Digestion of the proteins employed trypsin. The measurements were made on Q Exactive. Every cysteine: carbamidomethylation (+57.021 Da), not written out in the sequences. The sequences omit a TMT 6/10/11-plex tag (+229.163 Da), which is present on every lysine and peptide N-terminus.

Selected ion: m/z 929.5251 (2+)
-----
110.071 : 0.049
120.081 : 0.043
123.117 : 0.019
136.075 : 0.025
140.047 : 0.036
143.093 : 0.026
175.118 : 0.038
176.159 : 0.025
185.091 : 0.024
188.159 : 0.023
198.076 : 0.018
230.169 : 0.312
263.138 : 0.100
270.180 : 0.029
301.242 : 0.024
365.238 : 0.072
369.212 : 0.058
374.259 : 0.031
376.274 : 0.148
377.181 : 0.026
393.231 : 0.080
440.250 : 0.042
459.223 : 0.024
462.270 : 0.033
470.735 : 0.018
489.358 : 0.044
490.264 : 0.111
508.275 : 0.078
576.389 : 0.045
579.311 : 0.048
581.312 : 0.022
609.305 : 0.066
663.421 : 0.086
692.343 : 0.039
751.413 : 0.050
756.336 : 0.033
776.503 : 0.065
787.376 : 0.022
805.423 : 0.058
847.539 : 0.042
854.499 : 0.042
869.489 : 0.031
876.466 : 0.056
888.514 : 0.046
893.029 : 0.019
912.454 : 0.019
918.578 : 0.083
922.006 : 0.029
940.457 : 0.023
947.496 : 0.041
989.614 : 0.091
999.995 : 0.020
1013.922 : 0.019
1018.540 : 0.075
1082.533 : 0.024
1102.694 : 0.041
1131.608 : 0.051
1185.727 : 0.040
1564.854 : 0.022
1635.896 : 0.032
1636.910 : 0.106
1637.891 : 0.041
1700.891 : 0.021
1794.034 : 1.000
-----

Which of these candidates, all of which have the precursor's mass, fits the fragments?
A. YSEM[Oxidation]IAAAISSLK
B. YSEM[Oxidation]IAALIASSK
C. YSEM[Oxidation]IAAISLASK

YSEM[Oxidation]IAAAISSLK, listed as A. b and y ion matches: 14 for A, 9 for B and 9 for C.

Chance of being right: 99%
Annotation:
m/z 376.274: y(1)
m/z 489.358: y(2)
m/z 576.389: y(3)
m/z 663.421: y(4)
m/z 776.503: y(5)
m/z 847.539: y(6)
m/z 918.578: y(7)
m/z 989.614: y(8)
m/z 1102.694: y(9)
m/z 393.231: b(1)
m/z 609.305: b(3)
m/z 756.336: b(4)
m/z 940.457: b(6)
m/z 1082.533: b(8)
m/z 1185.727: y(10)-CH4SO
m/z 692.343: b(4)-CH4SO
m/z 805.423: b(5)-CH4SO
m/z 876.466: b(6)-CH4SO
m/z 947.496: b(7)-CH4SO
m/z 1018.540: b(8)-CH4SO
m/z 365.238: a(1)
m/z 581.312: a(3)
m/z 136.075: imm(Y)
m/z 230.169: whole tag